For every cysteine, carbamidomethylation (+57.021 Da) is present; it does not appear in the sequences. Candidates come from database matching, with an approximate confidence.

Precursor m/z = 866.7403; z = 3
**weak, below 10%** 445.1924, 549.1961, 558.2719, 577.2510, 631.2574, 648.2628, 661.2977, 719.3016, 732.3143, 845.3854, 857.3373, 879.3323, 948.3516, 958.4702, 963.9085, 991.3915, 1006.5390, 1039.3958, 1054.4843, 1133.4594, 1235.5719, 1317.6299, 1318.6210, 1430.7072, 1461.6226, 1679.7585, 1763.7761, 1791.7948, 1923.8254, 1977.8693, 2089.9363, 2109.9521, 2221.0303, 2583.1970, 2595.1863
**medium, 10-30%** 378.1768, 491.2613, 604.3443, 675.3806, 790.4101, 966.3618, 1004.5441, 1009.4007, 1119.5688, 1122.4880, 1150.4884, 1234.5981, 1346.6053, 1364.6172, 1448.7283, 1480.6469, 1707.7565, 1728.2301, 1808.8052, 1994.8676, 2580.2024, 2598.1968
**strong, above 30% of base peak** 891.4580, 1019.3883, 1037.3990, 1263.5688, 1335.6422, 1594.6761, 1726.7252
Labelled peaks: 378.1768 (y3 +CAK), 491.2613 (y4 +L), 604.3443 (y5 +I), 675.3806 (y6 +A), 790.4101 (y7 +D), 891.4580 (y8 +T), 1004.5441 (y9 +L), 1119.5688 (y10 +D), 1234.5981 (y11 +D), 1335.6422 (y12 +T), 1448.7283 (y13 +I), 549.1961 (b4), 648.2628 (b5 +V), 719.3016 (b6 +A), 879.3323 (b7 +C), 966.3618 (b8 +S), 1037.3990 (b9 +A), 1150.4884 (b10 +L), 1263.5688 (b11 +I), 1364.6172 (b12 +T), 1594.6761 (b14 +DD), 1707.7565 (b15 +L), 1808.8052 (b16 +T), 1923.8254 (b17 +D), 1994.8676 (b18 +A), 1054.4843 (b19++ +I), 2221.0303 (b20 +L), 1317.6299 (y12-H2O), 1318.6210 (y12-NH3), 1430.7072 (y13-H2O), 948.3516 (b8-H2O), 1019.3883 (b9-H2O), 1133.4594 (b10-NH3), 1346.6053 (b12-H2O), 1461.6226 (b13-H2O), 845.3854 (b15-H2O++), 1791.7948 (b16-NH3), 2089.9363 (b19-H2O), 1009.4007 (a9), 1122.4880 (a10), 1235.5719 (a11), 1679.7585 (a15), 2598.1968 (parent), 445.1924 (int. ITDD)
Rank 1: NHCHVACSALITDDLTDAILCAK
Confidence: 99%
PTMs: only the fixed ones | Elemental formula: C107H176N32O37S3 | Monoisotopic mass: 2597.2036 Da | Error: -1.8 ppm | Cleavages seen: 17 of 22 | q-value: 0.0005 | Source protein: Lysozyme-like protein 1 (Lyzl1, Q9CPX3) | Taxon: Mus musculus | Residues whose order the peaks leave open: N1-H4, C21-K23

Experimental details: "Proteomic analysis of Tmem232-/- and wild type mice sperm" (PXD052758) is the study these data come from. The sample analysed here came from Mus musculus. Recorded for this sample: material: sperm from caudal epididymis; time: 8 weeks old; multiplexed genotypes: Tmem232 knockout and wild type. Peptides were produced with trypsin as the protease. MS used: timsTOF Pro. Note that fragments of known charge are reported as if singly charged.